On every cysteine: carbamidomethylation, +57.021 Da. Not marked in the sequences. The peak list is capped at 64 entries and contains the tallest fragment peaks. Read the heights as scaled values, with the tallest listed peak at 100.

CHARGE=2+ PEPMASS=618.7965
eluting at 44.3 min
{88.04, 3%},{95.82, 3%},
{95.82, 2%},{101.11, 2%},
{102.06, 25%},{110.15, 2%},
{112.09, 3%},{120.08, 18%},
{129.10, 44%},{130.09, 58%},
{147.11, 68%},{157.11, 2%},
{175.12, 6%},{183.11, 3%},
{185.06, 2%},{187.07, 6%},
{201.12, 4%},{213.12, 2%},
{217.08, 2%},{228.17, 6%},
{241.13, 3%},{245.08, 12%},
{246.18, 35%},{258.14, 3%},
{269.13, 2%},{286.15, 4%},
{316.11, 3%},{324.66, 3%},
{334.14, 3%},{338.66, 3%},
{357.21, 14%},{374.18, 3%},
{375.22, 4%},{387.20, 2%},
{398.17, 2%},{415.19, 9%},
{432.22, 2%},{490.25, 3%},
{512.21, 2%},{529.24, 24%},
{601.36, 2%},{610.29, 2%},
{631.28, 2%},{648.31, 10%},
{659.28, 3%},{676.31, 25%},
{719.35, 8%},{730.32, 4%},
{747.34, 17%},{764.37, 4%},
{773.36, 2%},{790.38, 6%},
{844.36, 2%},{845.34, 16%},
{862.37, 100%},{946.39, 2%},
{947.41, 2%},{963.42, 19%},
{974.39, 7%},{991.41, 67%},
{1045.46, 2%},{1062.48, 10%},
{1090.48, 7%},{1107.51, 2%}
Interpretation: REENFADEVK, probability 99%
PTMs: none | Elemental formula: C52H81N15O20 | Theoretical neutral mass: 1235.5782 Da | Error: +0.2 ppm | Backbone bonds with an ion: 8 of 9 | Source protein: Elongation factor Ts (tsf, P64054) | Location: 280-289 | Species: Staphylococcus aureus | Measured neutral mass: 1235.578 Da | Residues the ladder does not order: R1-E2
Identified fragments: 147.11 y(1) | 246.18 y(2) | 375.22 y(3) | 490.25 y(4) | 286.15 b(2) | 415.19 b(3) | 529.24 b(4) | 676.31 b(5) | 338.66 b(5)²⁺ | 747.34 b(6) | 374.18 b(6)²⁺ | 862.37 b(7) | 991.41 b(8) | 1090.48 b(9) | 129.10 y(1)-H2O | 130.09 y(1)-NH3 | 228.17 y(2)-H2O | 357.21 y(3)-H2O | 1062.48 y(9)-H2O | 269.13 b(2)-NH3 | 398.17 b(3)-NH3 | 512.21 b(4)-NH3 | 659.28 b(5)-NH3 | 730.32 b(6)-NH3 | 844.36 b(7)-H2O | 845.34 b(7)-NH3 | 974.39 b(8)-NH3 | 387.20 a(3) | 648.31 a(5) | 719.35 a(6) | 963.42 a(8) | 610.29 prec-NH3²⁺ | 187.07 internal AD | 217.08 internal DE-CO | 245.08 internal DE | 316.11 internal ADE | 334.14 internal FAD | 88.04 imm D | 101.11 imm K | 102.06 imm E | 112.09 imm R-NH3 | 120.08 imm F

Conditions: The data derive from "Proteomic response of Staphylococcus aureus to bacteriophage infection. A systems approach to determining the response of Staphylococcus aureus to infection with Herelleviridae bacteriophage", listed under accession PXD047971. Source species: Staphylococcus aureus. The study asks how a phage-resistant clinical Staphylococcus aureus strain of sequence type 239 responds to infection with a Herelleviridae phage. Exponential cultures were either infected with phage vB_SauM-515A1 at MOI 10 or left uninfected for 30 min, in three biological replicates, and analysed by proteomics alongside transcriptomics. Recorded for this sample: strain: SA191REV (sequence type 239); material: cells; medium: LB. The protease here was trypsin. Spectra from Q Exactive HF.